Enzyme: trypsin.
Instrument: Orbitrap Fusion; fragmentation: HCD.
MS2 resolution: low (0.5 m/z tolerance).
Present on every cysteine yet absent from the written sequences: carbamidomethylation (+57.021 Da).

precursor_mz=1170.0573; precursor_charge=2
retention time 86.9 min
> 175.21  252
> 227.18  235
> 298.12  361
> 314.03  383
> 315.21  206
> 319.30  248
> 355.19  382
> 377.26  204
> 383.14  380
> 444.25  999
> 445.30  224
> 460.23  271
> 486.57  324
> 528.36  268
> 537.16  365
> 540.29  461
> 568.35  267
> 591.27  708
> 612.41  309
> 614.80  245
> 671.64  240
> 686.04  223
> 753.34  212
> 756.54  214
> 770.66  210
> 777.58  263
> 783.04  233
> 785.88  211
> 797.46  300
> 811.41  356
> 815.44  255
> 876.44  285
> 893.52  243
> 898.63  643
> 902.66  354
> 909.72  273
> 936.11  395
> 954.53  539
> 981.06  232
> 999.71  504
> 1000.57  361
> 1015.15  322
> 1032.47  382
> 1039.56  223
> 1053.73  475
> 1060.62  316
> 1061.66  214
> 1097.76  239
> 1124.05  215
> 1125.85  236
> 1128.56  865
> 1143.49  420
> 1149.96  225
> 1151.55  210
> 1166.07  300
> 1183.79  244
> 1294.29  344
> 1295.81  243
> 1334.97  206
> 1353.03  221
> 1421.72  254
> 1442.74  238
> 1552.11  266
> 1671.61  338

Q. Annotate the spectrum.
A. y1+ +R (175.21); y4+ +PGD (444.25); y5+ +F (591.27); y7+ +GY (811.41); y10+ +ETS (1128.56); y12++ +EL (686.04); y15+ +ETA (1671.61); b4+ (355.19); b8+ (797.46); y8+ or b9+ (898.63); y4+ 13C (445.30)

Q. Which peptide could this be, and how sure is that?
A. GLSPEALETAELETSGYFPGDR (near certain, 99%)

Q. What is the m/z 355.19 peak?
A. The peak at m/z 355.19 comes from b4+, that is, the first 4 residues (GLSP), charge 1+.

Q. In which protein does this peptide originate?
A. MOSC domain-containing protein (KEC54_13175, A0AAX3WLF3), residues 19 to 40; number of other genes with the same peptide: 1.

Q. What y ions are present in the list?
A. y1, y4, y5, y7, y10, y12 and y15.

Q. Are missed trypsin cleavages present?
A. Count: 0.